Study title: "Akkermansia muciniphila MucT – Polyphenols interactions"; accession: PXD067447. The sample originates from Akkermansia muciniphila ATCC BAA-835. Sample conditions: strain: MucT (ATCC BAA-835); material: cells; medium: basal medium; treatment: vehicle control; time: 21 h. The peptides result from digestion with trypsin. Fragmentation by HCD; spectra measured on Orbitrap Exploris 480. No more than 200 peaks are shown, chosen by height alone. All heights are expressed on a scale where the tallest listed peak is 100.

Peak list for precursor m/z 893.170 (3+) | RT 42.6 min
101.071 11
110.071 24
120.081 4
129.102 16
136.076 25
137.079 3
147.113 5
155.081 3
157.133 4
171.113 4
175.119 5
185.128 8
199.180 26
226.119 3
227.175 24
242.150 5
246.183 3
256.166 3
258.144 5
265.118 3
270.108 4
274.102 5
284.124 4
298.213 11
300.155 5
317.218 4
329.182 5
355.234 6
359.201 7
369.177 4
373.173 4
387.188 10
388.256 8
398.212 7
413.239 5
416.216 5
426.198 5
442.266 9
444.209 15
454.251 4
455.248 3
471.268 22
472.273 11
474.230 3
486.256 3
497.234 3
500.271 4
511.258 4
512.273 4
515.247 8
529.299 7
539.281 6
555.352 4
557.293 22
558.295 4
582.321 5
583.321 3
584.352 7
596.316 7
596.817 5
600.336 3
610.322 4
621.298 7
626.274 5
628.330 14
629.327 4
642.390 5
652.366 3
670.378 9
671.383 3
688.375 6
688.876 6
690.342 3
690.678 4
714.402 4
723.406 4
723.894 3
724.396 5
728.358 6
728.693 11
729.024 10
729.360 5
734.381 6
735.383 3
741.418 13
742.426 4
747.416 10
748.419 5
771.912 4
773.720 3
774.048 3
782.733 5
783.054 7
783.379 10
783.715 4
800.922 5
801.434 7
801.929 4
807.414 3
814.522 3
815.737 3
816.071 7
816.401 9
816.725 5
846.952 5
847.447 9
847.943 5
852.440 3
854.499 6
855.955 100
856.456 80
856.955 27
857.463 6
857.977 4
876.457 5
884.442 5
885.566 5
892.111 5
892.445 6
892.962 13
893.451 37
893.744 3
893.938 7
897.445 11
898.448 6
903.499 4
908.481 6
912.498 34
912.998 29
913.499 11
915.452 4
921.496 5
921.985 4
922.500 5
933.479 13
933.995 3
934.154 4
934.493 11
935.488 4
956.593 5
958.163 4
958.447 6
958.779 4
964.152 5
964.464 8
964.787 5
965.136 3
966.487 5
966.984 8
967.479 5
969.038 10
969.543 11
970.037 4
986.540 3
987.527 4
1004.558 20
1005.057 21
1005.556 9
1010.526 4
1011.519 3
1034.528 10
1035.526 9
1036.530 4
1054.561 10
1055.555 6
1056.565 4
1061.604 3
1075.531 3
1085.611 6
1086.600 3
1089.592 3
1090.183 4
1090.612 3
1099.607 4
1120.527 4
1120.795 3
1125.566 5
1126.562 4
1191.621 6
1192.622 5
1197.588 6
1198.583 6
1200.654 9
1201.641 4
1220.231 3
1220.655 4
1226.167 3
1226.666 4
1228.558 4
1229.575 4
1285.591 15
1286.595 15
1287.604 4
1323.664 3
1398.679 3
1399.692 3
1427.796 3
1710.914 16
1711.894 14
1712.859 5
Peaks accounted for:
147.113,y1+ +K
246.183,y2+ +V
317.218,y3+ +A
388.256,y4+ +A
814.522,y8+
956.593,y10+ +AA
1200.654,y12+ +DE
1427.796,y14+ +NL
714.402,y14++
771.912,y15++ +D
1710.914,y17+ +PA
855.955,y17++
912.498,y18++ +I
969.038,y19++ +I
1004.558,y20++ +A
1226.167,y25++
227.175,b2+ +IL
298.213,b3+ +A
413.239,b4+ +D
500.271,b5+ +S
557.293,b6+ +G
670.378,b7+ +I
741.418,b8+ +A
854.499,b9+ +I
129.102,y1-H2O+
846.952,y17-H2O++
847.447,y17-NH3++
903.499,y18-H2O++
539.281,b6-H2O+
652.366,b7-H2O+
723.406,b8-H2O+
199.180,a2+
529.299,a6+
242.150,internal GIA
258.144,internal SGI
274.102,internal ADS
284.124,internal PAD
300.155,internal LAD
329.182,internal SGIA
355.234,internal GIAI
373.173,internal DSGI
387.188,internal LADS
626.274,internal PADNLD
101.071,imm Q
558.295,b6+ iso1
671.383,b7+ iso1
742.426,b8+ iso1
847.943,y17-NH3++ iso1
856.456,y17++ iso1
856.955,y17++ iso2
857.463,y17++ iso3
912.998,y18++ iso1
913.499,y18++ iso2
969.543,y19++ iso1
970.037,y19++ iso2
1005.057,y20++ iso1
1005.556,y20++ iso2
1226.666,y25++ iso1
Call: ILADSGIAIIPADNLDEAAQKAVAAVK (prob. 90%)
Mods: none
Share of listed intensity explained: 44%
Backbone bonds with an ion: 18 of 26
Taxon: Akkermansia muciniphila
Order not fixed by the main ion series: P11-A12, N14-L15, D16-E17, Q20-V23